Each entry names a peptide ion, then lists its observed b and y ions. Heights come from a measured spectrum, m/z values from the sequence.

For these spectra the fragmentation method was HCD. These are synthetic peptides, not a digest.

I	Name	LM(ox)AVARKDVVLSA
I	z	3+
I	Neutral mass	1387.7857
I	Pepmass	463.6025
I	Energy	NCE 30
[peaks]
Masse 177.087 Int. 100 = y2
Masse 261.127 Int. 32 = b2
Masse 290.171 Int. 5 = y3
Masse 332.164 Int. 18 = b3
Masse 431.232 Int. 4 = b4
Masse 451.250 Int. 13 = b8++
Masse 479.788 Int. 6 = y9++
Masse 500.784 Int. 17 = b9++
Masse 529.322 Int. 2 = y10++
Masse 550.318 Int. 19 = b10++
Masse 564.840 Int. 10 = y11++
Masse 606.860 Int. 7 = b11++
Masse 638.358 Int. 8 = y12++
Masse 650.376 Int. 2 = b12++
Masse 658.370 Int. 2 = b6
Masse 901.492 Int. 2 = b8
Masse 1000.561 Int. 3 = b9
Masse 1099.629 Int. 3 = b10
$$$$

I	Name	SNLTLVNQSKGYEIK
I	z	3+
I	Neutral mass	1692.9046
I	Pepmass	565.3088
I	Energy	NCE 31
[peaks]
Masse 147.113 Int. 29 = y1
Masse 202.082 Int. 100 = b2
Masse 260.197 Int. 28 = y2
Masse 315.166 Int. 12 = b3
Masse 389.239 Int. 3 = y3
Masse 416.214 Int. 5 = b4
Masse 476.759 Int. 3 = y8++
Masse 533.780 Int. 32 = y9++
Masse 552.303 Int. 3 = y4
Masse 583.314 Int. 53 = y10++
Masse 609.324 Int. 16 = y5
Masse 639.856 Int. 69 = y11++
Masse 690.380 Int. 78 = y12++
Masse 717.865 Int. 1 = b13++
Masse 737.419 Int. 7 = y6
Masse 746.922 Int. 36 = y13++
Masse 803.944 Int. 2 = y14++
Masse 824.451 Int. 14 = y7
Masse 870.468 Int. 1 = b8
Masse 952.510 Int. 8 = y8
Masse 1066.553 Int. 22 = y9
Masse 1165.621 Int. 9 = y10
Masse 1278.705 Int. 2 = y11
$$$$

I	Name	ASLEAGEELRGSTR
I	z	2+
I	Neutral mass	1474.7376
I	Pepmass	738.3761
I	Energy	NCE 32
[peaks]
Masse 159.076 Int. 6 = b2
Masse 175.119 Int. 37 = y1
Masse 272.160 Int. 7 = b3
Masse 276.167 Int. 8 = y2
Masse 363.199 Int. 8 = y3
Masse 401.203 Int. 24 = b4
Masse 409.728 Int. 24 = y7++
Masse 420.220 Int. 34 = y4
Masse 472.240 Int. 7 = b5
Masse 502.760 Int. 9 = y9++
Masse 538.278 Int. 100 = y10++
Masse 602.799 Int. 5 = y11++
Masse 659.341 Int. 13 = y12++
Masse 689.405 Int. 17 = y6
Masse 702.857 Int. 7 = y13++
Masse 787.347 Int. 6 = b8
Masse 818.448 Int. 6 = y7
Masse 900.431 Int. 5 = b9
Masse 1004.512 Int. 6 = y9
Masse 1056.532 Int. 15 = b10
Masse 1075.549 Int. 7 = y10
Masse 1301.633 Int. 20 = b13
$$$$

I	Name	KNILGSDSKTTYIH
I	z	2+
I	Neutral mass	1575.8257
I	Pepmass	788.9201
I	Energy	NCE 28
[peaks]
Masse 156.077 Int. 100 = y1
Masse 243.145 Int. 6 = b2
Masse 269.161 Int. 16 = y2
Masse 356.229 Int. 18 = b3
Masse 432.224 Int. 6 = y3
Masse 469.313 Int. 16 = b4
Masse 526.335 Int. 4 = b5
Masse 533.272 Int. 3 = y4
Masse 611.309 Int. 4 = y11++
Masse 613.367 Int. 2 = b6
Masse 634.320 Int. 6 = y5
Masse 654.843 Int. 5 = b12++
Masse 667.851 Int. 4 = y12++
Masse 711.385 Int. 12 = b13++
Masse 724.873 Int. 16 = y13++
Masse 728.394 Int. 10 = b7
Masse 762.414 Int. 2 = y6
Masse 849.446 Int. 9 = y7
Masse 943.521 Int. 5 = b9
Masse 964.473 Int. 4 = y8
Masse 1051.505 Int. 6 = y9
Masse 1108.527 Int. 30 = y10
Masse 1145.616 Int. 4 = b11
Masse 1221.611 Int. 18 = y11
Masse 1308.679 Int. 9 = b12
Masse 1334.695 Int. 6 = y12
Masse 1421.763 Int. 36 = b13
Masse 1448.738 Int. 3 = y13
$$$$

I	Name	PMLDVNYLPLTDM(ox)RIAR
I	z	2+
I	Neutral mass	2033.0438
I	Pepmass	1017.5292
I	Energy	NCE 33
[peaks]
Masse 175.119 Int. 44 = y1
Masse 229.101 Int. 51 = b2
Masse 246.156 Int. 4 = y2
Masse 342.185 Int. 22 = b3
Masse 359.240 Int. 14 = y3
Masse 457.212 Int. 97 = b4
Masse 515.341 Int. 6 = y4
Masse 556.280 Int. 29 = b5
Masse 662.377 Int. 53 = y5
Masse 670.323 Int. 19 = b6
Masse 789.427 Int. 100 = y13++
Masse 833.386 Int. 38 = b7
Masse 846.941 Int. 8 = y14++
Masse 946.470 Int. 24 = b8
Masse 1088.588 Int. 31 = y9
Masse 1372.682 Int. 7 = b12
$$$$

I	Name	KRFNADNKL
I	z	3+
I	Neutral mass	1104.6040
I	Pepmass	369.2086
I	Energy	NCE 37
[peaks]
Masse 132.102 Int. 100 = y1
Masse 216.640 Int. 18 = b3++
Masse 260.197 Int. 65 = y2
Masse 273.661 Int. 6 = b4++
Masse 285.203 Int. 53 = b2
Masse 366.693 Int. 18 = b6++
Masse 374.240 Int. 18 = y3
Masse 423.714 Int. 6 = b7++
Masse 432.272 Int. 76 = b3
Masse 489.267 Int. 41 = y4
Masse 546.315 Int. 71 = b4
Masse 617.352 Int. 35 = b5
Masse 732.379 Int. 100 = b6
Masse 846.422 Int. 24 = b7
$$$$